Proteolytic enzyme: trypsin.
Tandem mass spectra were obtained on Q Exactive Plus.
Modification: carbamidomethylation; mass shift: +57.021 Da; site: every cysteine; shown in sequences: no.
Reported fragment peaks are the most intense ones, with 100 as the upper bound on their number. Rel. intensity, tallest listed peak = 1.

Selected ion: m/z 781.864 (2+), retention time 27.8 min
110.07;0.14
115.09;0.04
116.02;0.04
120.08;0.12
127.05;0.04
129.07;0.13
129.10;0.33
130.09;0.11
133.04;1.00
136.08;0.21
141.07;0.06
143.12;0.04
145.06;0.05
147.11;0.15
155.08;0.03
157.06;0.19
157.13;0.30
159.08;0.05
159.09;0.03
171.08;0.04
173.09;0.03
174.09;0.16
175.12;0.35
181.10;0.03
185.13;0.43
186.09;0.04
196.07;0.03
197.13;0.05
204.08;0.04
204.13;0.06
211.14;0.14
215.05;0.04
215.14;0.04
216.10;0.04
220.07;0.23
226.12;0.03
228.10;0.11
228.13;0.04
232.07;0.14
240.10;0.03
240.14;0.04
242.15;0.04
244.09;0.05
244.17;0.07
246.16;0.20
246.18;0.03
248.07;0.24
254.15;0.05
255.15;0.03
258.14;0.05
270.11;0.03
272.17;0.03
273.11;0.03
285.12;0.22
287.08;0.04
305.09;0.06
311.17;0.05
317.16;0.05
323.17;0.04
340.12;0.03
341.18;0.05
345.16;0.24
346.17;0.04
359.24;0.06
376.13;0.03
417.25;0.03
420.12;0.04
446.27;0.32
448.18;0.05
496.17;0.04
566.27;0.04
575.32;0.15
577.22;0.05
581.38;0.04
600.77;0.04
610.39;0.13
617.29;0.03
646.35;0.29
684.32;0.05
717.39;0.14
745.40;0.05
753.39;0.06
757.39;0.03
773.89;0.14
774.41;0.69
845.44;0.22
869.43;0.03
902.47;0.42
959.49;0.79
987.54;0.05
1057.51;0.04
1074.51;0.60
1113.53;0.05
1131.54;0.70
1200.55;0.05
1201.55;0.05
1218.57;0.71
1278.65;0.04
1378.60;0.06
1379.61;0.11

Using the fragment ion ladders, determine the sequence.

Precursor m/z 781.864 at 2+ works out to 1561.713 Da neutral mass.

y ions read from the C-terminal end; the starting point is water plus a proton (19.018):
y1 175.12: +156.10 = R
y2 246.16: +71.04 = A
y3 359.24: +113.08 = L/I
y4 446.27: +87.03 = S
y5 575.32: +129.05 = E
y6 646.35: +71.03 = A
y7 717.39: +71.04 = A
y8 774.41: +57.02 = G
y9 845.44: +71.03 = A
y10 902.47: +57.03 = G
y11 959.49: +57.02 = G
y12 1074.51: +115.02 = tentatively D
y13 1131.54: +57.03 = G
y14 1218.57: +87.03 = S
y15 1378.60: +160.03 = C(+57.02)
From the end of the y ladder to the whole peptide (MH+): 184.12 = tentatively A + L/I, order unknown

Series: b; read from: N-terminus; start: a proton (1.007):
b2 185.13: +184.12 = tentatively A + L/I, order unknown
b3 345.16: +160.03 = C(+57.02)

Combined: <184.12>CSG<115.02>GGAGAAESLAR. These steps give only the mass of each gap. L = Leu or Ile.

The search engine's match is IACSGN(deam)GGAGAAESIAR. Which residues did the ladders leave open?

- IA: calculated 184.121, observed 184.12
- N(deam): calculated 115.027, observed 115.02
Whole peptide: calculated 1561.715 Da, measured 1561.713.

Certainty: high
Marked peaks:
imm(C(cam)) 133.04
y(11) 959.49
y(14) 1218.57
y(13) 1131.54
y(8) 774.41
y(12) 1074.51
b(2) 185.13
y(10) 902.47
y(1) 175.12
y(4) 446.27
a(2) 157.13
y(6) 646.35
b(3) 345.16
int(CS) 248.07
int(CS-CO) 220.07
y(9) 845.44
y(2) 246.16
y(5) 575.32
y(7) 717.39
int(AC) 232.07
int(GA) 129.07
y(3) 359.24
int(CSG) 305.09
y(15) 1378.60
int(SG) 145.06
a(3) 317.16
y(14)-NH3 1201.55
y(14)-H2O 1200.55
y(13)-H2O 1113.53
int(CSGN(deam)) 420.12
int(CSG-H2O) 287.08
int(AC-CO) 204.08
y(13)++ 566.27
int(SG-H2O) 127.05
int(GGA) 186.09
int(ACSG) 376.13